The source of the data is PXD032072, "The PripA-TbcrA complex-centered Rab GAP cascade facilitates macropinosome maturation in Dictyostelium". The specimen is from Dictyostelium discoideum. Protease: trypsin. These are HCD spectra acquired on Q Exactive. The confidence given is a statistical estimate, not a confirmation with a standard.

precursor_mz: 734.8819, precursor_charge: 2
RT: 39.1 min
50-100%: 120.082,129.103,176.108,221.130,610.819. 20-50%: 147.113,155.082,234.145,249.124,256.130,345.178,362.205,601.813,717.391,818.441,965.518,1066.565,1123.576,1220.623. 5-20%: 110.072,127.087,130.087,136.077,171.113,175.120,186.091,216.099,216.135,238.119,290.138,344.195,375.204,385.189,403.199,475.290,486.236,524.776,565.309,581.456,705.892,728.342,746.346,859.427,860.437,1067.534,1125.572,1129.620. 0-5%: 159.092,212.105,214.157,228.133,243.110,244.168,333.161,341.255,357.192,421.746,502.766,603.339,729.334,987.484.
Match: FTPGTFTNQIQSK [secure]
Molecular formula: C66H101N17O21 | Mass error: +9.2 ppm | Matched intensity: 79% | Cleavages seen: 10 of 12 | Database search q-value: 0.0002 | Protein's organism: Dictyostelium discoideum | Order taken from the database: F1-T2, N8-Q9
Labelled peaks:
y11++	610.819
a2	221.130
y1-H2O	129.103
Imm-F	120.082
y7	818.441
internal TPG	256.130
internal PG	155.082
y2	234.145
y3	362.205
y11-H2O++	601.813
b2	249.124
y10	1123.576
y6	717.391
y11	1220.623
y8	965.518
y1	147.113
y9	1066.565
y3-NH3	345.178
y4	475.290
y3-H2O	344.195
y1-NH3	130.087
b4-H2O	385.189
a4	375.204
internal TPG-H2O	238.119
y9-H2O++	524.776
b4	403.199
b5-H2O	486.236
internal TN	216.099
y2-H2O	216.135
internal PG-CO	127.087
internal NQ	243.110